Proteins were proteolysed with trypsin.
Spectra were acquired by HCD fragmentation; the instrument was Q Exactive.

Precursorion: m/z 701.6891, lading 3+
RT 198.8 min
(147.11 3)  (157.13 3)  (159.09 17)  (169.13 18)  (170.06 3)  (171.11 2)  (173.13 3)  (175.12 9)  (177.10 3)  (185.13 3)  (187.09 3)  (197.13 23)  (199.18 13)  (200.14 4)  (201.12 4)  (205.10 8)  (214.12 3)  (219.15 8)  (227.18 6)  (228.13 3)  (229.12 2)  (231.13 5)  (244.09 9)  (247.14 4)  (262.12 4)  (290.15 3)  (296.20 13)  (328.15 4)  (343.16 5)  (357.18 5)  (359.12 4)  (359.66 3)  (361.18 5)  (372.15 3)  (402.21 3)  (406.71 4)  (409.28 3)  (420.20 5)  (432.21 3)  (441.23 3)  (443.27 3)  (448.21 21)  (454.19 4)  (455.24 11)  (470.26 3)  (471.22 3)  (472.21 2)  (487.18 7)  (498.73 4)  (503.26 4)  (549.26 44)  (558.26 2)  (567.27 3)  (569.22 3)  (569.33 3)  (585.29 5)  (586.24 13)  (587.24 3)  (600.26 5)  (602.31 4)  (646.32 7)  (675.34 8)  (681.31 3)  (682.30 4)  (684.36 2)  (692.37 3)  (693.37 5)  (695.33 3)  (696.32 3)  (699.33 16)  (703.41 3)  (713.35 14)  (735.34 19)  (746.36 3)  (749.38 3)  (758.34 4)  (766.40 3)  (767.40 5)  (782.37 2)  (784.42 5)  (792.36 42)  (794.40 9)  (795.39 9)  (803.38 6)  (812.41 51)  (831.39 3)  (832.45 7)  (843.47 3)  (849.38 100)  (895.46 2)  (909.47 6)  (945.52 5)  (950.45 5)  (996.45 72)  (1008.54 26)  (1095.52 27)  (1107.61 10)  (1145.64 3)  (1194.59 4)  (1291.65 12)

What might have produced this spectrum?
LIDQDQVPVVFGGWTSAS(+27.99)R 90%

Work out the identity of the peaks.
* 849.38 = y8+
* 996.45 = y9+
* 812.41 = b7+
* 549.26 = y5+
* 792.36 = y7+
* 1095.52 = y10+
* 1008.54 = b9+
* 197.13 = internal VP
* 448.21 = y4+
* 735.34 = y6+
* 169.13 = internal VP-CO
* 159.09 = imm. W
* 713.35 = b6+
* 199.18 = a2+
* 296.20 = internal VPV
* 1291.65 = y12+
* 1107.61 = b10+
* 175.12 = y1+
* 244.09 = internal DQ
* 794.40 = b7-H2O+
* 795.39 = b7-NH3+
* 205.10 = internal FG
* 219.15 = internal VF-CO
* 487.18 = internal DQDQ
* 646.32 = y12++
* 909.47 = b8+
* 227.18 = b2+
* 357.18 = internal IDQ
* 585.29 = b5+
* 361.18 = y3+
* 343.16 = internal DQV
* 784.42 = a7+
* 1194.59 = y11+
* 359.12 = internal DQD
* 498.73 = y9++
* 247.14 = internal VF
* 201.12 = internal ID-CO
* 200.14 = internal QV-CO
* 262.12 = internal FGG
* 228.13 = internal QV
* 359.66 = y6-NH3++
* 372.15 = internal QDQ
* 290.15 = y2+
* 567.27 = b5-H2O+
* 470.26 = b4+
* 696.32 = b6-NH3+
* 695.33 = b6-H2O+
* 177.10 = internal FG-CO
* 472.21 = internal IDQD
* 229.12 = internal ID